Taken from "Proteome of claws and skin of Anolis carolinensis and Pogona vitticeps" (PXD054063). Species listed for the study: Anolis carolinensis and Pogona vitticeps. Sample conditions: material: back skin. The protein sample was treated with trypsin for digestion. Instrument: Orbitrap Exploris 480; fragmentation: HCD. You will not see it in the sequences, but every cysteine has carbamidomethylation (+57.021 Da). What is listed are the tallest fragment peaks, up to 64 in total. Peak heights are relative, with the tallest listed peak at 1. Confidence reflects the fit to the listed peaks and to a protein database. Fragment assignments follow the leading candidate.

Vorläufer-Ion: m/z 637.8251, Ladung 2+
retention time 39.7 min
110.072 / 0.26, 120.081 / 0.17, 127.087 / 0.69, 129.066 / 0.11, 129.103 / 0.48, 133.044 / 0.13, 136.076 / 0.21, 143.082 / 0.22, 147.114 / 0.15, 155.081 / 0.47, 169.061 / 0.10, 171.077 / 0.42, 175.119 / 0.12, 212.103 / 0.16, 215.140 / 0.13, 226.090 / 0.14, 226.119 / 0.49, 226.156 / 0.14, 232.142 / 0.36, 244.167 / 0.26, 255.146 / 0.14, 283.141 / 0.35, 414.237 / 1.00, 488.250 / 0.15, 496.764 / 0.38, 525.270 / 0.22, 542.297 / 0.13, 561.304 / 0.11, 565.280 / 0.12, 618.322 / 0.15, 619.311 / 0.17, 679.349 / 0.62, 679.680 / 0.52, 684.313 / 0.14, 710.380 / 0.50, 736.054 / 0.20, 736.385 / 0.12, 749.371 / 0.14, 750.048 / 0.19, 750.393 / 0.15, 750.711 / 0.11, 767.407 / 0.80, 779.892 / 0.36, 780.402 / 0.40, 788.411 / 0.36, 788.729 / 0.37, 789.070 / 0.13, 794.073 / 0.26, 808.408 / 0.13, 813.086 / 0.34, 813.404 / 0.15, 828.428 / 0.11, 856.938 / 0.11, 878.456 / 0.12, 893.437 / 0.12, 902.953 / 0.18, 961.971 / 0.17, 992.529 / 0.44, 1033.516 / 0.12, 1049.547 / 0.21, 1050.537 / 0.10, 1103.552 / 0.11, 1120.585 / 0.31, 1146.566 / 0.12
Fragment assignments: y9 at 767.407; a2 at 127.087; y8 at 710.380; b3 at 226.119; y1-H2O at 129.103; b2 at 155.081; y11 at 992.529; y11++ at 496.764; b4 at 283.141; y13 at 1120.585; y2 at 244.167; y12++ at 525.270; y12 at 1049.547; y1 at 147.114; y11-NH3++ at 488.250; y9-NH3 at 750.393; a4 at 255.146; y2-H2O at 226.156; b9 at 749.371; b7 at 565.280; y13-NH3 at 1103.552
Proposed sequence: GPAGPQGPSGAPGPK
Estimated probability: 90%
Chemical formula: C55H87N17O18 | Monoisotopic mass: 1273.6415 Da | Intensity explained: 41% | Bonds covered: 8 of 14 | Neutral mass: 1273.636 Da